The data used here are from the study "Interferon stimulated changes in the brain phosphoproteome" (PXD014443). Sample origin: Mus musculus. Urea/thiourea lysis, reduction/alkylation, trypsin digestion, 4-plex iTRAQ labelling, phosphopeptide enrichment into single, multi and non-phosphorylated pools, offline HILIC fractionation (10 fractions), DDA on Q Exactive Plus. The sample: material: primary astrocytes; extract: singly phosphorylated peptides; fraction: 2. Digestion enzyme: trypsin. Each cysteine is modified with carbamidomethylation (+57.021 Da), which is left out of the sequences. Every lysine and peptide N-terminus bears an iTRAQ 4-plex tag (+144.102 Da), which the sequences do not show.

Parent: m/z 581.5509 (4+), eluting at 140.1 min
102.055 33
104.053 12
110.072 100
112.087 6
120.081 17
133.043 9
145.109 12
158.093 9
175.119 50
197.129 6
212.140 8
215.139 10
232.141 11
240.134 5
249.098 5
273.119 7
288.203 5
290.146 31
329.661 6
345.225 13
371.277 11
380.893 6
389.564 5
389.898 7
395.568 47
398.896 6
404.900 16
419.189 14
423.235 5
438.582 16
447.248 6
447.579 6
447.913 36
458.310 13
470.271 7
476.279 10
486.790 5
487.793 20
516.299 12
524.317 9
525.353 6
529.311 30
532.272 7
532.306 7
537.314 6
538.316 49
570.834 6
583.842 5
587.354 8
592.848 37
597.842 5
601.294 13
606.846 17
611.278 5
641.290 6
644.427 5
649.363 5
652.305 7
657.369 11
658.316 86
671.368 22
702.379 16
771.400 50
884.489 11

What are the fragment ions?
y1 = 175.119; y2 = 290.146; y3 = 419.189; y4 = 532.272; b1 = 232.141; b2 = 345.225; b3 = 458.310; b4 = 587.354; b5 = 702.379; b6(2+) = 487.793; b7(2+) = 538.316; b8(2+) = 606.846; b8(3+) = 404.900; b9(2+) = 671.368; b9(3+) = 447.913; y1-NH3 = 158.093; y2-NH3 = 273.119; y5-H3PO4 = 601.294; y6-H3PO4 = 658.316; y6-H3PO4(2+) = 329.661; y7-H3PO4 = 771.400; y8-H3PO4 = 884.489; b7-H2O(2+) = 529.311; b8-H2O(2+) = 597.842; Imm-E = 102.055; Imm-H = 110.072; Imm-R-NH3 = 112.087; intact tag = 145.109

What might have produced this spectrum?
SLLEDKTHEILGS[+79.9663]LEDR (confident, 99%)

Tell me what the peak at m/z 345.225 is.
m/z: 345.225 | Ion: b2 | Description: the first 2 residues (SL), charge 1+

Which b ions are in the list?
b1, b2, b3, b4, b5, b6, b7, b8 and b9.

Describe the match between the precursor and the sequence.
Calculated m/z 581.5501 implies an error of +1.4 ppm.